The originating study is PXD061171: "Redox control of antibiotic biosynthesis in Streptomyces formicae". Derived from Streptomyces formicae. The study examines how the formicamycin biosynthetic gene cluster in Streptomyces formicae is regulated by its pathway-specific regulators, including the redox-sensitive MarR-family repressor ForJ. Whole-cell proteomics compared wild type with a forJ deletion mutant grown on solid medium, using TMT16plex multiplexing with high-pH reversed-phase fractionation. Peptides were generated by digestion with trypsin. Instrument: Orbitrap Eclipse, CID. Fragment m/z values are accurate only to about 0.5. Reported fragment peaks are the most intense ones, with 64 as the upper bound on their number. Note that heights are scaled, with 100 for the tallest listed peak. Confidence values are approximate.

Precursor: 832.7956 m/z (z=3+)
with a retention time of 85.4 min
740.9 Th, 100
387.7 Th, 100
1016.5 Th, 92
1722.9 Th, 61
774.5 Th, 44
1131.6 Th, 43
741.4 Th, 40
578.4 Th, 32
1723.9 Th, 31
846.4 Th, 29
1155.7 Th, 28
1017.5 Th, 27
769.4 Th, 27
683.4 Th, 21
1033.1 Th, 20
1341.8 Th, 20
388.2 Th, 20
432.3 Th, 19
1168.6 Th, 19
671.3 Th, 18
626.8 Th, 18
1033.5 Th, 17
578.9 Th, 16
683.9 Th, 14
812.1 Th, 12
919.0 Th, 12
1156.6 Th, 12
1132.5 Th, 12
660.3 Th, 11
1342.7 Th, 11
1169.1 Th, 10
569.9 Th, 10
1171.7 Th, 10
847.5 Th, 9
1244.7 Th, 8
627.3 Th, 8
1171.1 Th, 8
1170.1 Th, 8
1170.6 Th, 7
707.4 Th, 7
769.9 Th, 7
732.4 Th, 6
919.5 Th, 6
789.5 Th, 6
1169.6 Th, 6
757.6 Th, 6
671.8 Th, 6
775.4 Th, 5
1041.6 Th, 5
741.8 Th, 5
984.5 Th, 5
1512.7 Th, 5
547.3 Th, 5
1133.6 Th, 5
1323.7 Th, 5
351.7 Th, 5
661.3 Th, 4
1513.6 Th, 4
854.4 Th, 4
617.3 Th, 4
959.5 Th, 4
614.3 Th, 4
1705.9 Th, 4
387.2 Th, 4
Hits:
* (tmtpro)-RVVDPLGNPIDGLGEIDTVGR, probability 99%
Calculated mass: 2495.3668 Da
Precursor error: -0.7 ppm
Bonds covered: 13 of 20
Protein: ATP synthase subunit alpha (atpA, A0A291QG55)
Taxon: Streptomyces formicae
Neutral mass: 2495.365 Da
Peptide ends: one end was not made by the enzyme
Ion assignments: b4(2+) = 387.7, y4 = 432.3, y5 = 547.3, b8(2+) = 578.4, b9(2+) = 626.8, y6 = 660.3, y6+i = 661.3, y13(2+) = 671.3, b10(2+) = 683.4, b11(2+) = 740.9, b12(2+) = 769.4, b4 = 774.5, b4+i = 775.4, y7 = 789.5, y8 = 846.4, y8+i = 847.5, b15(2+) = 919.0, y9 = 959.5, b6 = 984.5, y10 = 1016.5, y10+i = 1017.5, b17(2+) = 1033.1, b7 = 1041.6, y11 = 1131.6, y11+i = 1132.5, b8 = 1155.7, b8+i = 1156.6, y12 = 1244.7, y13-H2O = 1323.7, y13 = 1341.8, y13+i = 1342.7, y15 = 1512.7, y15+i = 1513.6, y17-NH3 = 1705.9, y17 = 1722.9, y17+i = 1723.9